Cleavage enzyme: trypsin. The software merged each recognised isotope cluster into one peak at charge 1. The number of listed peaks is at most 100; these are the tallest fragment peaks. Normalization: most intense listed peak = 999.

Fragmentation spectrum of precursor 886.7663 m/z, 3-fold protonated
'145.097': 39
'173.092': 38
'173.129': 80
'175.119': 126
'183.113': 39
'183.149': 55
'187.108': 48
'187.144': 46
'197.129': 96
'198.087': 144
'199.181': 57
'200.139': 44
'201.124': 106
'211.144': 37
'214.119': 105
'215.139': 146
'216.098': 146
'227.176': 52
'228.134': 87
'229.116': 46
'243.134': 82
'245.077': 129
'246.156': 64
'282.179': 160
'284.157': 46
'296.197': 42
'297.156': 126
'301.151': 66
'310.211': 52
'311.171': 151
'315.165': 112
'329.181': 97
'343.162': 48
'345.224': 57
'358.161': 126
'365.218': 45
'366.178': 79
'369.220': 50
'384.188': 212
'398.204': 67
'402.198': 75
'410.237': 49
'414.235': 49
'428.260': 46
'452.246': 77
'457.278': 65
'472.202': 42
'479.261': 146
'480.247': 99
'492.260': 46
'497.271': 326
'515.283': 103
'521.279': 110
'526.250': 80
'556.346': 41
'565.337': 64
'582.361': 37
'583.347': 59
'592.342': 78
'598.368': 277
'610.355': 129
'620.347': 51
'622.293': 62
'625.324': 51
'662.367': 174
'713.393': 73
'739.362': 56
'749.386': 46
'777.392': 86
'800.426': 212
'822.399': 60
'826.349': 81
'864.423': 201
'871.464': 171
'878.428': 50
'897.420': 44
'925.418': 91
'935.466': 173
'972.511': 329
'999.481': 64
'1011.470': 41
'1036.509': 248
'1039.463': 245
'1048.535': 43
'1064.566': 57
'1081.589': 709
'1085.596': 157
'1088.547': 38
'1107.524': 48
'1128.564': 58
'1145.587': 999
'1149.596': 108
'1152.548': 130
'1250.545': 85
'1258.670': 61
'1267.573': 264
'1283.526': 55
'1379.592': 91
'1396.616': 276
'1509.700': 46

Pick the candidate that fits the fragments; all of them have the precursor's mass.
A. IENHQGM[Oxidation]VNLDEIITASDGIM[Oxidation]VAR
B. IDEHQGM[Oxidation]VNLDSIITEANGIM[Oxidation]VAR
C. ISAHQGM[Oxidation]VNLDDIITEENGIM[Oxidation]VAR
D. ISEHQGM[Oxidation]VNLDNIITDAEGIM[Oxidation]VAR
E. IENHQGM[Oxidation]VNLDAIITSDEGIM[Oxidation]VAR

Option A. Matched b and y ion counts: 19 for A, 7 for B, 6 for C, 6 for D and 12 for E.

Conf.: almost certain
Peaks accounted for: {"175.119": "y1", "215.139": "a2", "243.134": "b2", "246.156": "y2", "329.181": "a3", "343.162": "internal NLD", "345.224": "y3", "358.161": "internal LDE", "428.260": "y4-64", "472.202": "internal NLDE", "492.260": "y4", "598.368": "y6-64", "622.293": "b5", "662.367": "y6", "713.393": "y7-64", "777.392": "y7", "800.426": "y8-64", "826.349": "b7", "864.423": "y8", "871.464": "y9-64", "897.420": "a8", "925.418": "b8", "935.466": "y9", "972.511": "y10-64", "1011.470": "a9", "1036.509": "y10", "1039.463": "b9", "1085.596": "y11-64", "1088.547": "b10-64", "1149.596": "y11", "1152.548": "b10", "1250.545": "b11-17", "1267.573": "b11", "1379.592": "b12-17", "1396.616": "b12", "1509.700": "b13"}